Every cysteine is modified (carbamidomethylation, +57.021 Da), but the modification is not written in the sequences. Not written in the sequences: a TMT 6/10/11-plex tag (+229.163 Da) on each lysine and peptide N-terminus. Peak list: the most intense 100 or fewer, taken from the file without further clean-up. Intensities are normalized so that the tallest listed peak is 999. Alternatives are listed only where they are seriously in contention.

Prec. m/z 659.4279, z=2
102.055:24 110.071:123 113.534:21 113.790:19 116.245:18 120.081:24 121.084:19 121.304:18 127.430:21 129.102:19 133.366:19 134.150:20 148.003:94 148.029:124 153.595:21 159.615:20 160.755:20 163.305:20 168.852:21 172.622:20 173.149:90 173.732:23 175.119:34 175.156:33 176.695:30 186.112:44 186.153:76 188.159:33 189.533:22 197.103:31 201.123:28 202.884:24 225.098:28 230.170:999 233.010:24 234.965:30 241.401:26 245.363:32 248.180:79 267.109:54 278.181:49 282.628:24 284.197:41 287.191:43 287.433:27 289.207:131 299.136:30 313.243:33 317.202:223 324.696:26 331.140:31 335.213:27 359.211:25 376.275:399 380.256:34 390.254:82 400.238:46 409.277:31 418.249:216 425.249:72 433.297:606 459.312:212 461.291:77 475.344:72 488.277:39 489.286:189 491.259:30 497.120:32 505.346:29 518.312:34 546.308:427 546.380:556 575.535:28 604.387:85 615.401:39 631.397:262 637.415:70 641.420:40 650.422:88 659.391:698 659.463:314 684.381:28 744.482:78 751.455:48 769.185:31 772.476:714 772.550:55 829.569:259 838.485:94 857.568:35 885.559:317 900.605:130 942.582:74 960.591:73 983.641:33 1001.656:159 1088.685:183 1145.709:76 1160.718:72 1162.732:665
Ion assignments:
mz,ion
376.275,y1 +K
433.297,y2 +G
546.380,y3 +I
772.550,y5 +LI
829.569,y6 +G
900.605,y7 +A
1001.656,y8 +T
317.202,b1 +S
418.249,b2 +T
489.286,b3 +A
546.308,b4 +G
772.476,b6 +LI
885.559,b7 +I
942.582,b8 +G
983.641,y8-H2O
400.238,b2-H2O
289.207,a1
390.254,a2
461.291,a3
518.312,a4
744.482,a6
857.568,a7
650.422,precursor-H2O++
284.197,internal GLI
230.170,cleaved tag
Call: STAGLIIGK
ID confidence: 0.99
Runners-up: none
Modifications: only the fixed ones
Molecular formula: C54[13C]8H110N12[15N]2O16
Monoisotopic mass: 1316.8433 Da
Share of listed intensity explained: 54%
Cleavages seen: 7 of 8
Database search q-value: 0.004
Measured neutral mass: 1316.841 Da
Termini: one end was not made by the enzyme

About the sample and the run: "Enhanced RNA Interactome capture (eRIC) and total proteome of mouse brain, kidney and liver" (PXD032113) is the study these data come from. Sample origin: Mus musculus. Sample details: strain: C57BL/6J; genotype: wild type. The proteins had been digested by trypsin. Note that the instrument was Orbitrap Fusion Lumos.